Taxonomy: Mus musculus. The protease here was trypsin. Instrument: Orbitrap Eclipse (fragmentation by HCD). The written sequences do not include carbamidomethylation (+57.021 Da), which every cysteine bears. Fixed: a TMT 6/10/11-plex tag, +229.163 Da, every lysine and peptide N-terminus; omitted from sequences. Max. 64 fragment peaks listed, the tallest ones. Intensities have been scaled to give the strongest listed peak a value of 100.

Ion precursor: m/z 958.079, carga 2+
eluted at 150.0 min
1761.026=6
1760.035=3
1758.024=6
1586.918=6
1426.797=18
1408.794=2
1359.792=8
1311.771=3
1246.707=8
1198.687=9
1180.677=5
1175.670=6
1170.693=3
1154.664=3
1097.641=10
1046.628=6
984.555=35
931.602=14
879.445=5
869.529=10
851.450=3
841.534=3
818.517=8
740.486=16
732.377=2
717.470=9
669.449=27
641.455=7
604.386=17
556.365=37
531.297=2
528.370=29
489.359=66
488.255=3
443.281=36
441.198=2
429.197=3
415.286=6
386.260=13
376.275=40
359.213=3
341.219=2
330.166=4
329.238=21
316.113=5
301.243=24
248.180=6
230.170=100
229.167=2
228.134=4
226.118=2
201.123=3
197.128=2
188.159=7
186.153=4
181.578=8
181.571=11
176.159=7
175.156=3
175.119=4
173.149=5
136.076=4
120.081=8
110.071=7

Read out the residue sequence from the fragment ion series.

Precursor m/z 958.079, charge 2+, neutral mass 1914.143 Da.

y series, C-terminal end first, starting from the mass of water plus a proton (19.018):
y1 376.275: +357.257 = K(+229.16)
y2 489.359: +113.084 = L/I
y3 604.386: +115.027 = D
y4 717.470: +113.084 = L/I
y5 818.517: +101.047 = T
y6 931.602: +113.085 = L/I
y7 1046.628: +115.026 = D
y8 1175.670: +129.042 = E
y9 1246.707: +71.037 = A
y10 1359.792: +113.085 = L/I
y(n) 1586.918: +227.126 = possibly A + R, or L/I + N, or Q + V (order not shown)
Difference between MH+ and the last y ion: 328.23 = V with the terminal +229.16

Beginning at a proton (1.007), read the b ions from the N-terminus:
b1 329.238: +328.231 = V with the terminal +229.16
b2 386.260: +57.022 = G
b3 443.281: +57.021 = G
b4 556.365: +113.084 = L/I
b5 669.449: +113.084 = L/I
b6 740.486: +71.037 = A
b7 869.529: +129.043 = E
b8 984.555: +115.026 = D
b9 1097.641: +113.086 = L/I
b10 1198.687: +101.046 = T
b11 1311.771: +113.084 = L/I
b12 1426.797: +115.026 = D
Last b ion to MH+ minus water: 470.34 = possibly K(+229.16) + L/I (order not shown)

This spectrum was matched to VGGILAEDLTLDLK, which has a computed mass of 1914.144 Da. Telling L from I takes more than these masses.

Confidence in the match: 99%
Labelled peaks: intact tag (230.170), y2 (489.359), y1 (376.275), b4 (556.365), b3 (443.281), b8 (984.555), a4 (528.370), b5 (669.449), a1 (301.243), b1 (329.238), b12 (1426.797), y3 (604.386), b6 (740.486), y6 (931.602), b2 (386.260), b7 (869.529), b9 (1097.641), b10 (1198.687), y4 (717.470), y5 (818.517), y9 (1246.707), y10 (1359.792), a5 (641.455), y8 (1175.670), y7 (1046.628), a3 (415.286), y13 (1586.918), b10-H2O (1180.677), int AED (316.113), int GGI (228.134), int DLT (330.166), int LAED (429.197), a7 (841.534), b11 (1311.771), a10 (1170.693), int GGIL (341.219), b12-H2O (1408.794)